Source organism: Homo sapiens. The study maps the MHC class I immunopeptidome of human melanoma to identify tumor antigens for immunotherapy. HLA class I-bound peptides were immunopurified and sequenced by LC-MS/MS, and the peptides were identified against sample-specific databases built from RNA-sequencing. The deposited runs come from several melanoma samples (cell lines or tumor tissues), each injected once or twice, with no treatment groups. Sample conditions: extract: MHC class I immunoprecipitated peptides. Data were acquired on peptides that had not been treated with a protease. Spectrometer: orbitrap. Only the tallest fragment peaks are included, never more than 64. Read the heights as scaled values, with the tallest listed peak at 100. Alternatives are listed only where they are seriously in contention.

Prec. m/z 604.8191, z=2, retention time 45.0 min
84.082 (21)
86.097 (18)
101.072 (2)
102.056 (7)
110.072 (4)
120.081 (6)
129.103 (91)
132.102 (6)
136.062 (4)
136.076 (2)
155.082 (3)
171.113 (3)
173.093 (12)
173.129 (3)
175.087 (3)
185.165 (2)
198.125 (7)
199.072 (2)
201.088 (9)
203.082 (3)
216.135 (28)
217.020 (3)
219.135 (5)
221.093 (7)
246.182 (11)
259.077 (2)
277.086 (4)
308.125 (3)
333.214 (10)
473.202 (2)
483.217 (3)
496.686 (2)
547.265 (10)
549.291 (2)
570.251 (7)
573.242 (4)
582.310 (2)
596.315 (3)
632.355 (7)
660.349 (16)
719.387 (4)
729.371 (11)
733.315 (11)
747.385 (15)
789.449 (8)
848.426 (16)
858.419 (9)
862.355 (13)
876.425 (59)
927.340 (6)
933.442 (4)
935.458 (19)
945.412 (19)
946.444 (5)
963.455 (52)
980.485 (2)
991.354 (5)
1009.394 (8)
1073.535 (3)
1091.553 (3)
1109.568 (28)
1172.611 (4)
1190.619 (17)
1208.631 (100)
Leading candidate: REFNLSESKV (confident, 99%)
Precursor error: +3.3 ppm | Intensity explained: 52% | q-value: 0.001 | From protein: Intermembrane lipid transfer protein VPS13B (VPS13B, Q7Z7G8) | Location: 2394-2403 | Organism: Homo sapiens
Matched peaks: 246.18 y2 | 333.21 y3 | 549.29 y5 | 547.27 b4 | 660.35 b5 | 747.39 b6 | 876.43 b7 | 963.46 b8 | 1091.55 b9 | 729.37 b6-H2O | 858.42 b7-H2O | 1073.54 b9-H2O | 632.36 a5 | 719.39 a6 | 848.43 a7 | 935.46 a8 | 1208.63 precursor | 84.08 imm K-NH3 | 86.10 imm L/I | 102.06 imm E | 120.08 imm F